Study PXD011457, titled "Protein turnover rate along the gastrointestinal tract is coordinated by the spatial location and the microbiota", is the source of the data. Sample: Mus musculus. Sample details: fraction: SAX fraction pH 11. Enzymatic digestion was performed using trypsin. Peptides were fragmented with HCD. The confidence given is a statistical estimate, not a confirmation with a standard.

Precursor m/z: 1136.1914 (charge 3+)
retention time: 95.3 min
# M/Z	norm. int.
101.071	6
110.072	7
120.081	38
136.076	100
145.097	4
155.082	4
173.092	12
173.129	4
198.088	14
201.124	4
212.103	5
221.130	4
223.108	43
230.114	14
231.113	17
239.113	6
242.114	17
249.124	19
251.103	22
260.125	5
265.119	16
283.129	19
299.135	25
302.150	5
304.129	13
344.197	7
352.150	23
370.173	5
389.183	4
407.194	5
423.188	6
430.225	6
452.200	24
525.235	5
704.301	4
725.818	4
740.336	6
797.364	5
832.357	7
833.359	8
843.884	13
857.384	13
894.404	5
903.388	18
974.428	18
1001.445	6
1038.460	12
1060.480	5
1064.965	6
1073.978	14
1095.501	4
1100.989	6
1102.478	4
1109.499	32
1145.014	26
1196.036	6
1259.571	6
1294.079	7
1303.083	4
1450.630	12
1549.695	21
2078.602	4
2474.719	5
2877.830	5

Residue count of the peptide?
The peptide is 33 residues long.

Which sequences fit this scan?
RAMANC(cam)QAAQGQYVHTGSSGAAATQSLFTASYT
Probability: 0.99
Could also be: none

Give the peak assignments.
immonium Q at 101.071, immonium H at 110.072, immonium F at 120.081, immonium Y at 136.076, int(AT-CO) at 145.097, int(AT-H2O) at 155.082, int(AT) at 173.092, int(SL-CO) at 173.129, int(SL) at 201.124, int(TQ-H2O) at 212.103, int(FT-CO) at 221.130, int(SY-CO) at 223.108, int(TQ) at 230.114, int(FT-H2O) at 231.113, int(HT) at 239.113, int(TAS-H2O) at 242.114, int(FT) at 249.124, int(SY) at 251.103, int(TAS) at 260.125, y(2)-H2O at 265.119, y(2) at 283.129, y(3)-H2O at 352.150, int(FTAS) at 407.194, y(4)-H2O at 423.188, b(4) at 430.225, b(8)(2+) at 452.200, b(6) at 704.301, b(13)(2+) at 725.818, b(7) at 832.357, b(7)+i at 833.359, b(15)(2+) at 843.884, b(16)(2+) at 894.404, b(8) at 903.388, b(9) at 974.428, b(19)-NH3(2+) at 1001.445, b(20)(2+) at 1038.460, y(31)(3+) at 1060.480, b(21)-H2O(2+) at 1064.965, b(21)(2+) at 1073.978, b(22)-NH3(2+) at 1100.989, b(10) at 1102.478, b(22)(2+) at 1109.499, b(23)(2+) at 1145.014, b(25)(2+) at 1259.571, b(26)-H2O(2+) at 1294.079, b(26)(2+) at 1303.083, b(13) at 1450.630, b(14) at 1549.695